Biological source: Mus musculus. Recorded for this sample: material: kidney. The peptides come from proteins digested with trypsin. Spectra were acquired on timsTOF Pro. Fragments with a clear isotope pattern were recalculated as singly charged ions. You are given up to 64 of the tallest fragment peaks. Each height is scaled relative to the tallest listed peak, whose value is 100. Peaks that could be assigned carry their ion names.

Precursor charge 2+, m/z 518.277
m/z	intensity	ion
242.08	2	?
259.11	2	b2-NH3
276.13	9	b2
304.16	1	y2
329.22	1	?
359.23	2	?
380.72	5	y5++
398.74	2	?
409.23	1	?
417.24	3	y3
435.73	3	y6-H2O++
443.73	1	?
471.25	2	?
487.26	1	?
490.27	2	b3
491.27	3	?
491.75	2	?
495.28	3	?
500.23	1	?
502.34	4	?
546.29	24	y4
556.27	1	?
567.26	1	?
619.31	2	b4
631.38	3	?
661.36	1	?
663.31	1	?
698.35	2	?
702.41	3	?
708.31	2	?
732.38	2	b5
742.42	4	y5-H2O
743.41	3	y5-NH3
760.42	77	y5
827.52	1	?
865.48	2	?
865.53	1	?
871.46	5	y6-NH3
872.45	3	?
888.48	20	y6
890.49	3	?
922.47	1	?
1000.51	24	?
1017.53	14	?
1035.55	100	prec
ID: FQK[hydroxyisobutyryl]ELER
ID confidence: good
PTMs: hydroxyisobutyrylation on K3 | Molecular formula: C46H74N12O15 | Theoretical neutral mass: 1034.5397 Da | Explained intensity: 75% | Bonds covered: 5 of 6 | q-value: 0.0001 | Precursor neutral mass: 1034.539 Da | Stretches of unproven order: E6-R7